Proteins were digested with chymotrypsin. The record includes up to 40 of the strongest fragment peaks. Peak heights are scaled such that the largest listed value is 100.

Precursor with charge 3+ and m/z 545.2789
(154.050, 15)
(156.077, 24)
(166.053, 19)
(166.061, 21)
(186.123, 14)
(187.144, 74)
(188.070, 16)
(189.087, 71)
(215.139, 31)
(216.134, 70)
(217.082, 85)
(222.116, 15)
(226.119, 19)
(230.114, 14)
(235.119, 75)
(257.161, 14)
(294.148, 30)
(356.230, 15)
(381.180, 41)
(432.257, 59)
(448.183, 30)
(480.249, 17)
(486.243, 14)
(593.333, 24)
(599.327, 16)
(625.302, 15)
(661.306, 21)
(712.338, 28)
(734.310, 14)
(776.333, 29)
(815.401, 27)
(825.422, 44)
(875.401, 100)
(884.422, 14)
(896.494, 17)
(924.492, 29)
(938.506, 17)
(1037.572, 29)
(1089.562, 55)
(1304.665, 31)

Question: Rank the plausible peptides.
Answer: SEISQRNPELVSKM[Oxidation]
Confidence in the match: 0.99

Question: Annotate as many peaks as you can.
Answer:
- b2, 217.082
- a2, 189.087
- y9, 1089.562
- y3, 381.180
- y11, 1304.665
- y2, 294.148
- b7, 815.401
- y5, 593.333
- y1, 166.053
- y4, 480.249
- int. SQRN, 486.243

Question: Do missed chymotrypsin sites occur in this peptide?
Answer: 1, after L10.

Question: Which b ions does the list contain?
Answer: b2 and b7.

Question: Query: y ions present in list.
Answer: y1, y2, y3, y4, y5, y9 and y11.